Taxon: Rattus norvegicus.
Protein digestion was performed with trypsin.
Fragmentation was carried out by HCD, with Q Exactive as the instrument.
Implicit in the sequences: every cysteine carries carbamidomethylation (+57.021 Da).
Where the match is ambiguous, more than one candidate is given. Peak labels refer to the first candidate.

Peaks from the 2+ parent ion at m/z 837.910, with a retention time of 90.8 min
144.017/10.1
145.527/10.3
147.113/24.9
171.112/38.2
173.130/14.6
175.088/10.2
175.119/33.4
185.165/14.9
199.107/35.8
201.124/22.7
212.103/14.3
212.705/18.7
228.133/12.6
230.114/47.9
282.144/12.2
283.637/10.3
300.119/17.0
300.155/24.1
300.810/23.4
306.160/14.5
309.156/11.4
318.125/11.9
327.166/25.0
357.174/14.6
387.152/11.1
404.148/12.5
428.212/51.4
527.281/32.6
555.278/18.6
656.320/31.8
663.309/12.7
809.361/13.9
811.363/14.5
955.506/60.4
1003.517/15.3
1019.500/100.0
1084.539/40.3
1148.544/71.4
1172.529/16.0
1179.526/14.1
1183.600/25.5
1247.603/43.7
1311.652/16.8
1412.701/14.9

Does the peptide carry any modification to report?
Yes. To be listed: oxidation on M10.

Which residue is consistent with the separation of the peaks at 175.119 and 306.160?
The separation is 131.041, consistent with methionine (M) at residue mass 131.040.

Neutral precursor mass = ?
Applying (m/z − 1.00728) × 2 yields 1673.805 Da.

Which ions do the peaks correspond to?
y(8) (1019.500), y(9) (1148.544), y(8)-CH4SO (955.506), b(4) (428.212), int. TQ (230.114), y(10) (1247.603), y(9)-CH4SO (1084.539), a(2) (171.112), b(2) (199.107), y(1) (175.119), b(5) (527.281), b(6) (656.320), int. PTQ (327.166), b(3) (300.155), int. PTQVE (555.278), int. QVE (357.174), y(2) (306.160), int. TQ-H2O (212.103), y(6) (809.361), int. QV (228.133), b(3)-H2O (282.144), int. PTQ-H2O (309.156)

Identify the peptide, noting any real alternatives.
TPTQVEPLNM[Oxidation]EIMR, 90%; alternatively TPTQVEPLNMEIM[Oxidation]R, 5%
The site of the modification is ambiguous.

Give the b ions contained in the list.
b2, b3, b4, b5 and b6.

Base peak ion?
The annotation at m/z 1019.500 is y(8), which stands for the last 8 residues (PLNMEIMR), charge 1+.